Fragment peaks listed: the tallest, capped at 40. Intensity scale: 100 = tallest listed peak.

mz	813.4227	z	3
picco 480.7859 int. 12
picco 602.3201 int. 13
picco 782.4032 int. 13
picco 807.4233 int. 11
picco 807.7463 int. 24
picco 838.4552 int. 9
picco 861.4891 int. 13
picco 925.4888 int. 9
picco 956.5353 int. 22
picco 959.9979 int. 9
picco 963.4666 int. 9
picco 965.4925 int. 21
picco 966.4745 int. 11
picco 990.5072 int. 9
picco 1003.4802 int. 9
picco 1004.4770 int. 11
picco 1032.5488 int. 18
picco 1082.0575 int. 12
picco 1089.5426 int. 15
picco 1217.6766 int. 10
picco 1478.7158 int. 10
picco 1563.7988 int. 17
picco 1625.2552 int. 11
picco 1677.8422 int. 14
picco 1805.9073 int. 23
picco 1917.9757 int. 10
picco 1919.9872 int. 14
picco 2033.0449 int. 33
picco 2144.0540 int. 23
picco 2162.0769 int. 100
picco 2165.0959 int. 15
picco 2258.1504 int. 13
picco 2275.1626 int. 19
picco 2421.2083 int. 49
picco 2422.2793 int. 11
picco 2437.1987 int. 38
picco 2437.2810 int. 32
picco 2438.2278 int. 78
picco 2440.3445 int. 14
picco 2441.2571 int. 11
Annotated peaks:
ion	m/z
y8	966.4745
y13	1563.7988
y13++	782.4032
y14	1677.8422
y15	1805.9073
y16++	959.9979
y17	2033.0449
y18	2162.0769
y19	2275.1626
b8	1004.4770
y18-H2O	2144.0540
y19-NH3	2258.1504
precursor-H2O+++	807.4233
precursor-NH3+++	807.7463
precursor	2438.2278
Top candidate: YLENLQNELQNIENDGLYKK
Assignment confidence: very likely
Other contenders: none
Modified residues: none; Share of listed intensity explained: 50%; Bond coverage: 9 of 19; Observed mass: 2437.246 Da; Order not fixed by the main ion series: L9-I12, E13-K20

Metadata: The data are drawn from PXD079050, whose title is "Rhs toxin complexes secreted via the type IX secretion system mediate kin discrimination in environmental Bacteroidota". The biological source of the sample is Chryseobacterium nematophagum. Sample conditions: material: culture supernatant (secreted proteins); time: overnight culture; extract: TCA precipitation. Proteolytic enzyme: trypsin. Measurements were performed with timsTOF HT as the instrument.